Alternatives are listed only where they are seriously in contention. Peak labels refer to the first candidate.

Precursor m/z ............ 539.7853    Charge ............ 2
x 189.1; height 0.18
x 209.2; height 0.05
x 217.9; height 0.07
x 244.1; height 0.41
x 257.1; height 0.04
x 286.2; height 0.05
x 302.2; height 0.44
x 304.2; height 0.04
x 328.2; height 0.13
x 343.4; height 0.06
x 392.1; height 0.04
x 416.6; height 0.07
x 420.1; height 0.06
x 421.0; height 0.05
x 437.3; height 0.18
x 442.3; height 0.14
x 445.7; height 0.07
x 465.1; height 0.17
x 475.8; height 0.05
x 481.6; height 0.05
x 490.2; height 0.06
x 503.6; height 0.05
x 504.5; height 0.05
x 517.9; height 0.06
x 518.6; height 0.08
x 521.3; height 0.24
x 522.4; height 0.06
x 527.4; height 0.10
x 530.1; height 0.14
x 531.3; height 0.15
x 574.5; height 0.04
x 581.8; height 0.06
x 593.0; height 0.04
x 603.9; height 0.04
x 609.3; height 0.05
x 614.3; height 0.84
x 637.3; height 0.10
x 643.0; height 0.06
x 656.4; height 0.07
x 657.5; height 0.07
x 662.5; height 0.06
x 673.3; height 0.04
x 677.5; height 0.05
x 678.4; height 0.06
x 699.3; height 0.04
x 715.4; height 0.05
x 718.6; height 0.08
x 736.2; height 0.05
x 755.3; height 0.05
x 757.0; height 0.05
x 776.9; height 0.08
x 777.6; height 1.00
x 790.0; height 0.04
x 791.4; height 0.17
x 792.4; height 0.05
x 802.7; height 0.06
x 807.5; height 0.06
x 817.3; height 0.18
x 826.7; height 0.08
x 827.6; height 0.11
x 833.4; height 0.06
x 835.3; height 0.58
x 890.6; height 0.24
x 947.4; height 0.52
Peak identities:
  189.1 b2
  244.1 y2
  302.2 b3
  343.4 y3
  437.3 a4
  442.3 y4
  465.1 b4
  614.3 y6
  637.3 b6
  736.2 b7
  777.6 y7
  817.3 b8-H2O
  835.3 b8
  890.6 y8
  947.4 y9
ID: MGLYGDVVPK (secure, 99%)
Elemental formula: C49H79N11O14S | Calculated mass: 1077.5529 Da | Explained intensity: 60% | Bonds covered: 7 of 9 | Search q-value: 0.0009 | Residues whose order the peaks leave open: G5-D6, P9-K10

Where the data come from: Recorded for this sample: organism: Thraustochytrium sp; strain: ATCC 26185; material: cells; treatment: NaCl 0 g/L. Enzyme used for proteolysis: trypsin. Fragmented by CID. Fragment masses are of low resolution, good to about 0.5 m/z.